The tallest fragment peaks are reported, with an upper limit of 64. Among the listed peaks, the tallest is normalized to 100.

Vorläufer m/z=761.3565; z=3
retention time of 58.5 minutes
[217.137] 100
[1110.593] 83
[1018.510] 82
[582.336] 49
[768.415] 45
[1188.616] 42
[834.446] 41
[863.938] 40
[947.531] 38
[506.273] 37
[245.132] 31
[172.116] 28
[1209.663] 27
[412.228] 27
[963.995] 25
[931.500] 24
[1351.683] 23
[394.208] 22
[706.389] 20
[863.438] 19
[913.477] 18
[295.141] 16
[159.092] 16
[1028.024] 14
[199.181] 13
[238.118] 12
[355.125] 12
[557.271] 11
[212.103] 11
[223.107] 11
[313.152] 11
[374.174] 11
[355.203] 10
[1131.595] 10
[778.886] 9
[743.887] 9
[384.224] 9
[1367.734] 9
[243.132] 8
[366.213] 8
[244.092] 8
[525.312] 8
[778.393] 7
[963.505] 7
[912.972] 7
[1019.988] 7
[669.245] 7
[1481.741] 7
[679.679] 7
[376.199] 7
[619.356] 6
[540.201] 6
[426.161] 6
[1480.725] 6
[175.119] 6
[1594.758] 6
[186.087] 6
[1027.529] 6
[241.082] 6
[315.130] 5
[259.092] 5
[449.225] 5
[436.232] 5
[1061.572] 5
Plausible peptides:
1. MLEENANEYGISYWGLGHAK: confident, 99%
Modified residues: none
Calculated monoisotopic mass: 2281.0474 Da
Precursor mass error: +0.1 ppm
Bond coverage: 12 of 19
Peak assignments: y4 412.228, y5 +L 525.312, y6 +G 582.336, y7 +W 768.415, y9 +SY 1018.510, y10 +I 1131.595, y11 +G 1188.616, y12 +Y 1351.683, y13 +E 1480.725, y14 +N 1594.758, b2 +ML 245.132, b3 +E 374.174, y7-NH3^2+ 376.199, a2 217.137, int ENA 315.130, immonium W 159.092, y13 13C 1481.741

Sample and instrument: In terms of species, the sample is from Maribacter sp. MAR_2009_72. The sample: strain: MAR_2009_72 (DSM 29384); material: cells; medium: HaHa_100V with 0.3 g/L casamino acids; treatment: galactose; dose: 2 g/L; time: harvest at OD600 0.25. The digestion used trypsin. Spectra from Q Exactive HF, fragmentation method HCD.